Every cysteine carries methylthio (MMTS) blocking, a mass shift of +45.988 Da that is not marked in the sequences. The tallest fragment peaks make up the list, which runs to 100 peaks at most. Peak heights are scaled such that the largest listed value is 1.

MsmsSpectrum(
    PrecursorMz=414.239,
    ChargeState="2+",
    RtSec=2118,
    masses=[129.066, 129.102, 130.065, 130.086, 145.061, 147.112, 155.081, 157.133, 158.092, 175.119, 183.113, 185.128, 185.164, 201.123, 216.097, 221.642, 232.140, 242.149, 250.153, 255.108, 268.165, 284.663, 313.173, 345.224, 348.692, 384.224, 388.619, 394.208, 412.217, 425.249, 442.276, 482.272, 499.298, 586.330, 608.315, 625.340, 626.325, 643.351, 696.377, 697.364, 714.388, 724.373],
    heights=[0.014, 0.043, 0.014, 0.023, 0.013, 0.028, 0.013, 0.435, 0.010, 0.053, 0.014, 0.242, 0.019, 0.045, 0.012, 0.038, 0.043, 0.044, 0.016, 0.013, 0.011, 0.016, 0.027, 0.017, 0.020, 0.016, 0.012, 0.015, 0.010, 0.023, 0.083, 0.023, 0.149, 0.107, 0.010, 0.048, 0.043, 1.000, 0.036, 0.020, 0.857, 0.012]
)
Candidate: IAGSGPLGR
Assignment confidence: high, 99%
Molecular formula: C35H62N12O11; Cleavages seen: 8 of 8; Specificity: one end was not made by the enzyme
Labelled peaks:
175.119  y1
232.140  y2
345.224  y3
442.276  y4
221.642  y4++
499.298  y5
250.153  y5++
586.330  y6
643.351  y7
714.388  y8
185.128  b2
242.149  b3
158.092  y1-NH3
425.249  y4-NH3
482.272  y5-NH3
284.663  y6-H2O++
625.340  y7-H2O
626.325  y7-NH3
313.173  y7-H2O++
696.377  y8-H2O
697.364  y8-NH3
348.692  y8-H2O++
157.133  a2
129.066  internal AG
145.061  internal GS
155.081  internal GP
216.097  internal AGS
268.165  internal GPL

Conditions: Sample organism: Marchantia polymorpha. enzyme=trypsin. Spectra were recorded on Orbitrap Exploris 480 using HCD fragmentation.